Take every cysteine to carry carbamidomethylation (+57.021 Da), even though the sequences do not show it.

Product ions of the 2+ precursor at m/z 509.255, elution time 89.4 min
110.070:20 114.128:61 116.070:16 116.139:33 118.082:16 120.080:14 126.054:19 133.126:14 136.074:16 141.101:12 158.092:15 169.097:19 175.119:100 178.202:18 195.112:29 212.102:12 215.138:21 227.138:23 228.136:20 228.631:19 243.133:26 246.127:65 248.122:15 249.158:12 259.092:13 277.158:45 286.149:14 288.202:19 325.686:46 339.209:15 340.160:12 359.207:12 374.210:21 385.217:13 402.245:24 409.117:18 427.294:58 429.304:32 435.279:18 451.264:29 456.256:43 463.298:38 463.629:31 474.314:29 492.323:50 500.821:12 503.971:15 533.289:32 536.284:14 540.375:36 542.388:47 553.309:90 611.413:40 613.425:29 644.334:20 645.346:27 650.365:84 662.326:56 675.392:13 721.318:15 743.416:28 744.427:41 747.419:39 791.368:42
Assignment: (+42.01)-ALEEMVQR (99%)
Mods: acetylation on the N-terminus
Protein: Guanine nucleotide exchange factor DBS (Mcf2l, E9PXE2)
Location: 11-18
Precursor neutral mass: 1016.495 Da
Ions assigned: 175.119 is y1; 662.326 is y5; 791.368 is y6; 533.289 is y4; 402.245 is y3; 227.138 is b2; 158.092 is y1-NH3; 286.149 is y2-NH3; 385.217 is y3-NH3

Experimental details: The sample was obtained from Mus musculus. The sample: strain: C57BL/6; material: primary cortical neurons (embryonic, 7 days in vitro); medium: neurobasal medium with B27; extract: N-terminal peptide enrichment (TAILS); fraction: fraction 1. Proteins were cut into peptides with trypsin. MS instrument: LTQ Orbitrap | fragmentation: HCD.